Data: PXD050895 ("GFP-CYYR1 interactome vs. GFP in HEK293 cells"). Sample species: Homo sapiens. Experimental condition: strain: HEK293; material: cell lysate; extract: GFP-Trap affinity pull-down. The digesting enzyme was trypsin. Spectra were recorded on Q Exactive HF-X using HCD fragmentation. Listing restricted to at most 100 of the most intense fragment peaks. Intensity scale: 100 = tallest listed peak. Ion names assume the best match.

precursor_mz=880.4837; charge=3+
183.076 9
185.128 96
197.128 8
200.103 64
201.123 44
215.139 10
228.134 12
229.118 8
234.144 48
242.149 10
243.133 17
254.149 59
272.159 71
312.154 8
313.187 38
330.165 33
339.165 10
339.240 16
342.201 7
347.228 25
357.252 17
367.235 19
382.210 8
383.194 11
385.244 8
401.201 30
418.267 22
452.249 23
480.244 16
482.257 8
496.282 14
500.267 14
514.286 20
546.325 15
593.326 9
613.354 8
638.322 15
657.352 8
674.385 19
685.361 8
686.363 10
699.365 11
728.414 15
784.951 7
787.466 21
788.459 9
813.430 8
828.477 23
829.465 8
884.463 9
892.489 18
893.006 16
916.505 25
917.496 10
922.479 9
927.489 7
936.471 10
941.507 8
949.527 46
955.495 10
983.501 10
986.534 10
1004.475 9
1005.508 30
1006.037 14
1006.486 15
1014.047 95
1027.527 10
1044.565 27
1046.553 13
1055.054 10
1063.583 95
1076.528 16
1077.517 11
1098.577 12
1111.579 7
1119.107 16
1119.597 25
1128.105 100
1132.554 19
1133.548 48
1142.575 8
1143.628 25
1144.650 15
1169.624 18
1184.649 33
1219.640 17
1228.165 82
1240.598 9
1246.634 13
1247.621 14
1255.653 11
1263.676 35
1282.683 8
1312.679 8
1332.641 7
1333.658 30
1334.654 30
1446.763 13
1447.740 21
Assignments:
m/z 234.144: y2 +SK
m/z 347.228: y3 +I
m/z 418.267: y4 +A
m/z 546.325: y5 +Q
m/z 674.385: y6 +Q
m/z 787.466: y7 +L
m/z 916.505: y8 +E
m/z 1044.565: y9 +Q
m/z 1143.628: y10 +V
m/z 728.414: y13^2 +RGV
m/z 784.951: y14^2 +L
m/z 828.477: y15^2 +S
m/z 892.489: y16^2 +Q
m/z 949.527: y17^2 +N
m/z 1014.047: y18^2 +E
m/z 1063.583: y19^2 +V
m/z 1128.105: y20^2 +E
m/z 1184.649: y21^2 +L
m/z 1228.165: y22^2 +S
m/z 1263.676: y23^2 +A
m/z 185.128: b2 +IA
m/z 272.159: b3 +S
m/z 385.244: b4 +L
m/z 514.286: b5 +E
m/z 613.354: b6 +V
m/z 699.365: b13^2
m/z 1111.579: b20^2
m/z 201.123: y4-17^2
m/z 657.352: y6-17
m/z 1027.527: y9-17
m/z 1282.683: y12-17
m/z 1055.054: y19-17^2
m/z 1119.107: y20-18^2
m/z 1119.597: y20-17^2
m/z 1219.640: y22-17^2
m/z 254.149: b3-18
m/z 367.235: b4-18
m/z 496.282: b5-18
m/z 357.252: a4
m/z 200.103: internal-QA
m/z 215.139: internal-LE-28
m/z 228.134: internal-VQ
m/z 229.118: internal-EV
m/z 242.149: internal-LQ
m/z 243.133: internal-LE
m/z 312.154: internal-SLE-18
m/z 313.187: internal-QAI
m/z 330.165: internal-SLE
m/z 342.201: internal-LEV
m/z 401.201: internal-ASLE
Candidate sequences:
  IASLEVENQSLRGVVQELQQAISK (high)
PTMs: none
Formula: C113H195N33O39
Intensity explained: 69%
Bond coverage: 21 of 23
Organism: Homo sapiens
Observed mass: 2638.429 Da
Residues the ladder does not order: R12-G13, S23-K24